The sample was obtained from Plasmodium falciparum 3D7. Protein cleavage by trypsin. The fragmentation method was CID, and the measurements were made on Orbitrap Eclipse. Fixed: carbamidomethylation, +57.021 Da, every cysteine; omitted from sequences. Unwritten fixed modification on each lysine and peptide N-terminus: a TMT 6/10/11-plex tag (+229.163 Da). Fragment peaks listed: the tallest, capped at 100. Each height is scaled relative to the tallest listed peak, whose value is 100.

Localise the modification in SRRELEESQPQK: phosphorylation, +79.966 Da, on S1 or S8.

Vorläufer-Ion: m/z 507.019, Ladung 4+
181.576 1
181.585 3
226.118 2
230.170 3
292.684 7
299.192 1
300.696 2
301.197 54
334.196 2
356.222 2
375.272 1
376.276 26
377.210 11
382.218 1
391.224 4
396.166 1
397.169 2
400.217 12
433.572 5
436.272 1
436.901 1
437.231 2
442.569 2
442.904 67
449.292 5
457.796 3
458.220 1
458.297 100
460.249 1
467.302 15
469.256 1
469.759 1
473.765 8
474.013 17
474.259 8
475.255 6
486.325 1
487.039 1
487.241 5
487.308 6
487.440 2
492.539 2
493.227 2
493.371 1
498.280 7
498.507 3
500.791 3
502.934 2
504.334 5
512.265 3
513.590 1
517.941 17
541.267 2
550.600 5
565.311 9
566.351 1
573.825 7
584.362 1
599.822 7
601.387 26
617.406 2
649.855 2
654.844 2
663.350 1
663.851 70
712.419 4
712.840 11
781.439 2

There is a fit between b7+++ at 377.210, b6++ at 500.791 and b7++ at 565.311 and S8, and none between b7+++ at 377.210, b6++ at 500.791 and b7++ at 565.311 and S1. The modified site is S8, giving SRRELEES(ph)QPQK.

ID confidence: secure, 98%
Peak assignments:
226.118 → int(QP)
230.170 → tag ion
292.684 → y3-NH3++
301.197 → y3++
334.196 → b6+++
376.276 → y1
377.210 → b7+++
436.272 → b5++
486.325 → y2-H2O
487.308 → y2-NH3
500.791 → b6++
504.334 → y2
550.600 → b11+++
565.311 → b7++
584.362 → y3-NH3
599.822 → b8-H3PO4++
601.387 → y3
663.851 → b9-H3PO4++
712.419 → y4-NH3
712.840 → b9++